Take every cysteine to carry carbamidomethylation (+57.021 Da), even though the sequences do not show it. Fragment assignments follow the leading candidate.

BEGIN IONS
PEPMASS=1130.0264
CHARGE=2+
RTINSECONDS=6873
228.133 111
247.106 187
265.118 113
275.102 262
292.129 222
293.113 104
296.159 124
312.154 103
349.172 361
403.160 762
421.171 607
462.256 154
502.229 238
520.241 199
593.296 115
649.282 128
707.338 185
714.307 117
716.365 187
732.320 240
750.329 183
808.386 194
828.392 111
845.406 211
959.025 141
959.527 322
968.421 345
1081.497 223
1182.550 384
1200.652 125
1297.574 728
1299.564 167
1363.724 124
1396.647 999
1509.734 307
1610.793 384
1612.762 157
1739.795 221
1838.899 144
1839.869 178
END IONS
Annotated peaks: 228.133 int QV, 265.118 a2, 275.102 b2-H2O, 292.129 int YQ, 293.113 b2, 349.172 y3, 403.160 b3-H2O, 421.171 b3, 462.256 y4, 502.229 b4-H2O, 520.241 b4, 593.296 y5, 649.282 b5, 707.338 y6, 732.320 b6-H2O, 750.329 b6, 808.386 y7, 845.406 b7-H2O, 968.421 y8, 1081.497 y9, 1182.550 y10, 1297.574 y11, 1396.647 y12, 1509.734 y13, 1838.899 y16
What it could be:
#1 EYQVETIVDTLCTNMLSDK	0.99
Molecular formula: C95H155N23O36S2 | Error: -2.8 ppm | Share of listed intensity explained: 74% | From protein: Cullin-associated NEDD8-dissociated protein 1 (Cand1, Q6ZQ38) | Protein's organism: Mus musculus | Residues whose order the peaks leave open: E1-Y2, S17-K19

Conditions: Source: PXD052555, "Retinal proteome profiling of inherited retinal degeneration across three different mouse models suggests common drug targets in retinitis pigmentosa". The sample was taken from Mus musculus. Protein digestion was performed with trypsin. Spectra were acquired by HCD fragmentation; the instrument was Q Exactive.